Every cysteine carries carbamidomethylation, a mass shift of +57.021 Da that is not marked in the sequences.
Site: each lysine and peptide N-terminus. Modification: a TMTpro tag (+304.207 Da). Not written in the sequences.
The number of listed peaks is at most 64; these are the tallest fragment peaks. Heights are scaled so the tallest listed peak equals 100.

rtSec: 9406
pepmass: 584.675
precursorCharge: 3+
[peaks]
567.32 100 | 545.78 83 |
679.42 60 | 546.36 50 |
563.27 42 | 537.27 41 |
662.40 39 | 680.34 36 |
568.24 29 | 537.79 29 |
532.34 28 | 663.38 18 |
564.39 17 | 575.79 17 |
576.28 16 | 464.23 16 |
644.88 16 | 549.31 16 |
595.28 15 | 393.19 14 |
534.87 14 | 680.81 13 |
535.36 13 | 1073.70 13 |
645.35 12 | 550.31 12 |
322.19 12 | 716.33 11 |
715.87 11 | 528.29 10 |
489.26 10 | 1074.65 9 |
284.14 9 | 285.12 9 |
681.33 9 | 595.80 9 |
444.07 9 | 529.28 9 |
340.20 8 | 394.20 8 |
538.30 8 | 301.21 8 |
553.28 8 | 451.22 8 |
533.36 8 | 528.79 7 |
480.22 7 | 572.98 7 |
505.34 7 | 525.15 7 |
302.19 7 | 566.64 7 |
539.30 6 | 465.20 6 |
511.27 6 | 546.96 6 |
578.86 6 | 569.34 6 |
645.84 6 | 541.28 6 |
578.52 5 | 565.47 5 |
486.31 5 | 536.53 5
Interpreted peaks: [(322.19, "y2 +FR"), (393.19, "y3 +A"), (464.23, "y4 +A"), (563.27, "y5 +V"), (662.40, "y6 +V"), (1073.70, "y10"), (537.27, "y10++"), (532.34, "b2 +NL"), (679.42, "b3 +F"), (545.78, "b7++"), (595.28, "b8++ +V"), (644.88, "b9++ +V"), (715.87, "b11++ +AA"), (528.29, "y10-H2O++"), (489.26, "b6++ or y9++"), (465.20, "y4 13C"), (533.36, "b2 13C"), (564.39, "y5 13C"), (663.38, "y6 13C"), (1074.65, "y10 13C")]
Candidates, best first:
* NLFPSNLVVAAFR, 99%
Mods: only the fixed ones | Intensity explained: 45% | Precursor neutral mass: 1751.003 Da | Order not fixed by the main ion series: N1-L2, P4-L7, F12-R13

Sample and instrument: The sample under study is from Homo sapiens. Enzyme: trypsin. MS/MS fragmentation: CID. Fragment masses are of low resolution, good to about 0.5 m/z.